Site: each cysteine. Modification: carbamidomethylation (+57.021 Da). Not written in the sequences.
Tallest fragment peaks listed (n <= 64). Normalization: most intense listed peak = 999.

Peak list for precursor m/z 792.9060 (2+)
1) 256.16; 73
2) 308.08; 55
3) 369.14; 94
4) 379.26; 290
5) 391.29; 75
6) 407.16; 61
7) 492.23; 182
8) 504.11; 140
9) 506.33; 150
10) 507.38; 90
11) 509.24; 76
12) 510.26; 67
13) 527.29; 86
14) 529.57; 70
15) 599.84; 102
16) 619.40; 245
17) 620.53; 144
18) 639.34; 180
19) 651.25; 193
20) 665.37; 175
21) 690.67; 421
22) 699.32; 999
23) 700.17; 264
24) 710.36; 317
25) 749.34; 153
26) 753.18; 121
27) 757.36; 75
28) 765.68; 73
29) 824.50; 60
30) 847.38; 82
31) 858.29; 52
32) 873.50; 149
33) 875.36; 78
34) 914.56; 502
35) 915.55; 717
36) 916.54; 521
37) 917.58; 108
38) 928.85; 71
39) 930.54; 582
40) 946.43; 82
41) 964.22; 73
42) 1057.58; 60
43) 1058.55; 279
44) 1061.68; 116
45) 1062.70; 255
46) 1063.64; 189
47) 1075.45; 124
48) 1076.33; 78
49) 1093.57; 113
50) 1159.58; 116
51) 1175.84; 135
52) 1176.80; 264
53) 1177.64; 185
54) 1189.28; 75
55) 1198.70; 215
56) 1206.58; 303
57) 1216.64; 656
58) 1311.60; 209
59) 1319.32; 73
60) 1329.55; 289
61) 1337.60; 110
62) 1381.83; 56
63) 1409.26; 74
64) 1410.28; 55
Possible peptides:
* (ac)-VNIGTQGYAFIMTK | 0.65
* other | 0.35
Assigned peaks: 256.16 (b2) | 369.14 (b3) | 379.26 (y3) | 492.23 (y4) | 509.24 (b5-H2O) | 527.29 (b5) | 599.84 (y11-H2O++) | 639.34 (y5) | 665.37 (y12++) | 710.36 (y6) | 847.38 (a8) | 858.29 (b8-NH3) | 873.50 (y7) | 875.36 (b8) | 930.54 (y8) | 946.43 (b9) | 1058.55 (y9) | 1075.45 (b10-H2O) | 1076.33 (b10-H2O iso1) | 1093.57 (b10) | 1159.58 (y10) | 1206.58 (b11) | 1216.64 (y11) | 1311.60 (y12-H2O) | 1329.55 (y12) | 1337.60 (b12)

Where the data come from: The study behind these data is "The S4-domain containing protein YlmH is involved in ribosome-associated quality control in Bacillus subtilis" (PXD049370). Sample origin: Bacillus subtilis subsp. subtilis str. 168. Experimental condition: strain: 168; material: cells; medium: LB; extract: anti-FLAG affinity pull-down, in-gel tryptic digest. Digested with trypsin. Source instrument: Q Exactive Plus. The fragment scans are low resolution (about ±0.5 m/z).